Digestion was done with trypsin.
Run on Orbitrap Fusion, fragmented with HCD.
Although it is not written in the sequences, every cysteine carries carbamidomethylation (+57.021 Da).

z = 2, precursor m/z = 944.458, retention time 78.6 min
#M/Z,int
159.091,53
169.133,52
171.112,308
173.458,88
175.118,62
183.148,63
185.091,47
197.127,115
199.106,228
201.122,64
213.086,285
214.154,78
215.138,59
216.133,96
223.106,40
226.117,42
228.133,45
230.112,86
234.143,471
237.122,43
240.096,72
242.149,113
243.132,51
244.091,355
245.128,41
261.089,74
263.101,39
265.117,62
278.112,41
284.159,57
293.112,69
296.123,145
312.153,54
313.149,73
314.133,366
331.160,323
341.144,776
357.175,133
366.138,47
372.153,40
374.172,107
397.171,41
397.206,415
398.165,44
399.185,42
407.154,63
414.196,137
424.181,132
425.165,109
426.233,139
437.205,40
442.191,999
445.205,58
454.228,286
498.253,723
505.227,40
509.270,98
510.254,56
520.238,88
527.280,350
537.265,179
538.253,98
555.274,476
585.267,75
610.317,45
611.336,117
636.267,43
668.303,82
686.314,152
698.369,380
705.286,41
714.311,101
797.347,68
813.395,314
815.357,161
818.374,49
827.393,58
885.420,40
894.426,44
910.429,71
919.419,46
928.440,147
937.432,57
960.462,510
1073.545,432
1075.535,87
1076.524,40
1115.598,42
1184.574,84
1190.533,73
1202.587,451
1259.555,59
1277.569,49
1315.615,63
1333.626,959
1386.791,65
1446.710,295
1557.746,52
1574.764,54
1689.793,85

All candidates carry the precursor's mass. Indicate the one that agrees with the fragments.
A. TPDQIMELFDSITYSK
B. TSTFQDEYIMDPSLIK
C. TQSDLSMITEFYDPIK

TPDQIMELFDSITYSK, candidate A. Matches (b and y ions) = 22 for A, 1 for B and 1 for C.

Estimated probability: 99%
Annotation: a2 = 171.11, PD-CO internal = 185.09, IT-H2O internal = 197.13, b2 = 199.11, SI internal = 201.12, PD internal = 213.09, QI-CO internal = 214.15, IT internal = 215.14, y2-H2O = 216.13, y2 = 234.14, TY-CO internal = 237.12, QI internal = 242.15, EL internal = 243.13, DQ internal = 244.09, IM internal = 245.13, ME internal = 261.09, FD internal = 263.10, TY internal = 265.12, b3-H2O = 296.12, b3 = 314.13, PDQ internal = 341.14, DQI internal = 357.18, IME internal = 374.17, y3 = 397.21, a4 = 414.20, b4-H2O = 424.18, b4-NH3 = 425.17, b4 = 442.19, PDQI internal = 454.23, y4 = 498.25, ELFD internal = 505.23, a5 = 527.28, b5-H2O = 537.27, b5-NH3 = 538.25, b5 = 555.27, PDQIM internal = 585.27, y5 = 611.34, b6-H2O = 668.30, b6 = 686.31, y6 = 698.37, PDQIME internal = 714.31, b7-H2O = 797.35, y7 = 813.40, b7 = 815.36, y15-NH3 2+ = 885.42, b8-H2O = 910.43, b8 = 928.44, y8 = 960.46, y9 = 1073.55, y10-H2O = 1184.57, b10 = 1190.53, y10 = 1202.59, b11-H2O = 1259.56, b11 = 1277.57, y11-H2O = 1315.62, y11 = 1333.63, y12 = 1446.71, y13-NH3 = 1557.75, y13 = 1574.76, y14 = 1689.79